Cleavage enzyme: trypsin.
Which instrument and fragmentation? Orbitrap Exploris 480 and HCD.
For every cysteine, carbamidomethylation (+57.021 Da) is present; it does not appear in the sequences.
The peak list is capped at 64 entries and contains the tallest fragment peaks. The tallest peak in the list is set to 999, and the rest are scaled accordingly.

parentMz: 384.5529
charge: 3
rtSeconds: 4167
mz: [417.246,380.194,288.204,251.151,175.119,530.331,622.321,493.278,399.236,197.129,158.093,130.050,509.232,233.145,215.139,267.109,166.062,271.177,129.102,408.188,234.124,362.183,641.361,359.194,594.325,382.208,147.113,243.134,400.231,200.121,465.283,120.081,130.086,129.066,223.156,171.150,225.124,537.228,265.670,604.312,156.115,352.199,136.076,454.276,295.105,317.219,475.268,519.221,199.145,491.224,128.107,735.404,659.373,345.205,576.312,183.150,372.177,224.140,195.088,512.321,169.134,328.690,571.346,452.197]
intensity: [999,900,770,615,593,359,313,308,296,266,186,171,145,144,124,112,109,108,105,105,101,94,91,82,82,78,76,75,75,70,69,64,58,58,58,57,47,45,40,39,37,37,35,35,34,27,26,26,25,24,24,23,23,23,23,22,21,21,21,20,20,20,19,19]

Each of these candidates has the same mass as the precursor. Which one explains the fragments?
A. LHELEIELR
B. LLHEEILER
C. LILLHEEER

Answer: A (LHELEIELR). Number of matched b and y ions: 11 for A, 8 for B and 1 for C.

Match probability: 99%
Marked peaks:
417.246: y3+
380.194: b3+
288.204: y2+
251.151: b2+
175.119: y1+
530.331: y4+
622.321: b5+
493.278: b4+
399.236: y3-H2O+
158.093: y1-NH3+
215.139: int(EL-CO)
267.109: int(HE)
271.177: y2-NH3+
362.183: b3-H2O+
641.361: y5-H2O+
594.325: a5+
243.134: int(EL)
200.121: y3-H2O++
465.283: a4+
223.156: a2+
225.124: int(EL-H2O)
265.670: y4++
604.312: b5-H2O+
352.199: a3+
475.268: b4-H2O+
735.404: b6+
659.373: y5+
372.177: int(ELE)
512.321: y4-H2O+